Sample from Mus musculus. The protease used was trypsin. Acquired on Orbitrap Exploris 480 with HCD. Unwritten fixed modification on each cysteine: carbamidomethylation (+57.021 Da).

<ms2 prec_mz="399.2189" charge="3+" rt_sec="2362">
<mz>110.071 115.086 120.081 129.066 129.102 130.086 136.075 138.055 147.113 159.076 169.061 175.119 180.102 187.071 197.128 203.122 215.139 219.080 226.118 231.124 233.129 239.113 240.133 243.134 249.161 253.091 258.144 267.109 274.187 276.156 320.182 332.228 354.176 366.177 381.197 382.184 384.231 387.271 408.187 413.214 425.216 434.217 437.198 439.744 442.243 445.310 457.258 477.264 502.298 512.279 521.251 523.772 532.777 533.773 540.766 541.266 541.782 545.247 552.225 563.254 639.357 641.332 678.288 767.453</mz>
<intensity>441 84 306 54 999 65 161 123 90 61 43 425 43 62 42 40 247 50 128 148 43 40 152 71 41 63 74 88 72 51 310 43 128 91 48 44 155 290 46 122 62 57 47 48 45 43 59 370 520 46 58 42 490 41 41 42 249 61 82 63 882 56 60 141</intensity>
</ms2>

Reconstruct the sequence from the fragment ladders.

Neutral precursor mass: 1194.635 Da, from m/z 399.2189 at charge 3+.

y ladder, read from the C-terminal end, beginning with water plus a proton (19.018):
y1 175.119: +156.101 = R
y2 274.187: +99.068 = V
y3 387.271: +113.084 = L/I
y4 502.298: +115.027 = D
y5 639.357: +137.059 = H
y6 767.453: +128.096 = K
Taking the last y ion from MH+ leaves 428.19 = a gap, left open

What the steps support is {428.19}KHDLVR; they leave the rest open. Each L may be isoleucine.

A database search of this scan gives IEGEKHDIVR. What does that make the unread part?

IEGE weighs 428.191, for the gap of 428.19.
Total: 1194.636 Da calculated, 1194.635 Da from the precursor.

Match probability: 0.99
Assignments: 110.07 immonium H, 159.08 int EG-CO, 169.06 int EG-H2O, 175.12 y1+, 187.07 int EG, 215.14 a2+, 240.13 int EK-H2O, 243.13 b2+, 253.09 int HD, 258.14 int EK, 274.19 y2+, 320.18 y5++, 366.18 int HDI, 384.23 y6++, 387.27 y3+, 439.74 y7-H2O++, 477.26 y8++, 502.30 y4+, 532.78 y9-H2O++, 541.78 y9++, 639.36 y5+, 767.45 y6+